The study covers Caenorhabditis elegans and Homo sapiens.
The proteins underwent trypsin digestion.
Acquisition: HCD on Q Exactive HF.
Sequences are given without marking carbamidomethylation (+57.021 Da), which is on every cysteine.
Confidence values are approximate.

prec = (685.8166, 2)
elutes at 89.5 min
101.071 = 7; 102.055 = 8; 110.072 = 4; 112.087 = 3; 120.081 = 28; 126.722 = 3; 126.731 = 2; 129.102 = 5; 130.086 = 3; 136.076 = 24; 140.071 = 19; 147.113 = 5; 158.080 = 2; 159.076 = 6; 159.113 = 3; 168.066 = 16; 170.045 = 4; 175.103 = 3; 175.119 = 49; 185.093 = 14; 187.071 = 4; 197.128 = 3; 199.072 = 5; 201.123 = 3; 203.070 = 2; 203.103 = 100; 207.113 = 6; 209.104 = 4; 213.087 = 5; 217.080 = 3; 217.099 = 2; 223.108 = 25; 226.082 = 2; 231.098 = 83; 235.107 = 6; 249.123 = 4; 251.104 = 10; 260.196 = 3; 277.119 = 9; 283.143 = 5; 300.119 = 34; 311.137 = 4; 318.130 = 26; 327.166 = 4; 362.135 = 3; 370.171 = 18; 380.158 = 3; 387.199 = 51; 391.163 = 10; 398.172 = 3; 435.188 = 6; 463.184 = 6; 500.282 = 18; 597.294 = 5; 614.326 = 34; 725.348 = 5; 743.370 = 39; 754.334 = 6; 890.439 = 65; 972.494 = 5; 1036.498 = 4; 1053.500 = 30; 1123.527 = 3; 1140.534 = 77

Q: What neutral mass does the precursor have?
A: 1369.619 Da, obtained as 2 × (m/z − 1.00728).

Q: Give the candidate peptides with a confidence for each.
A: TESYFENLPDR (confident)

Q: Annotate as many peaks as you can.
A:
E immonium	102.055
R-NH3 immonium	112.087
F immonium	120.081
Y immonium	136.076
y(1)	175.119
a(2)	203.103
b(2)-H2O	213.087
internal SY-CO	223.108
b(2)	231.098
internal FE-CO	249.123
internal SY	251.104
internal FE	277.119
internal YF-CO	283.143
b(3)-H2O	300.119
internal YF	311.137
b(3)	318.130
y(3)-NH3	370.171
internal SYF-H2O	380.158
y(3)	387.199
internal FEN	391.163
internal SYF	398.172
b(4)-H2O	463.184
y(4)	500.282
y(5)-NH3	597.294
y(5)	614.326
y(6)	743.370
y(7)	890.439
y(8)	1053.500
y(9)	1140.534

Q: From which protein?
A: Uncharacterized protein (CELE_W01F3.2, O62390, Caenorhabditis elegans), residues 253 to 263.

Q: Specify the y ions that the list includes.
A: y1, y3, y4, y5, y6, y7, y8 and y9.

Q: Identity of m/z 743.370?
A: m/z 743.370 is identified as y(6), representing the last 6 residues (ENLPDR), charge 1+.

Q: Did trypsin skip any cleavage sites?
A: Count: 0.